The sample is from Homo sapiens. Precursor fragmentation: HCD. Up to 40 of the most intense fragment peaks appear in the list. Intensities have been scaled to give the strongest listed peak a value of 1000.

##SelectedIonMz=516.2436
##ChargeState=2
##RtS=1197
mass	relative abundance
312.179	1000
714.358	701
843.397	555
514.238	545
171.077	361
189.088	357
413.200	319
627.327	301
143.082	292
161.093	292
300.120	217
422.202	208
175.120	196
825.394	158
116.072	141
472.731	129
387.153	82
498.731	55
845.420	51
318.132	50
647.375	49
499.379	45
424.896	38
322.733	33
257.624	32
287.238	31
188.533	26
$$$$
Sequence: STESLSDHR
Assignment confidence: 0.99
PTMs: none | Elemental formula: C40H66N14O18 | Calculated mass: 1030.4680 Da | Mass error: +4.5 ppm | Cleavages seen: 7 of 8 | Organism: Homo sapiens | Measured neutral mass: 1030.473 Da | Order not fixed by the main ion series: S6-D7
Annotated peaks:
| m/z | ion |
|---|---|
| 312.179 | y2 |
| 714.358 | y6 |
| 843.397 | y7 |
| 514.238 | y4 |
| 171.077 | b2-H2O |
| 189.088 | b2 |
| 413.200 | y7-H2O^2 |
| 627.327 | y5 |
| 161.093 | a2 |
| 300.120 | b3-H2O |
| 422.202 | y7^2 |
| 175.120 | y1 |
| 825.394 | y7-H2O |
| 472.731 | y8^2 |
| 387.153 | b4-H2O |
| 318.132 | b3 |
| 257.624 | y4^2 |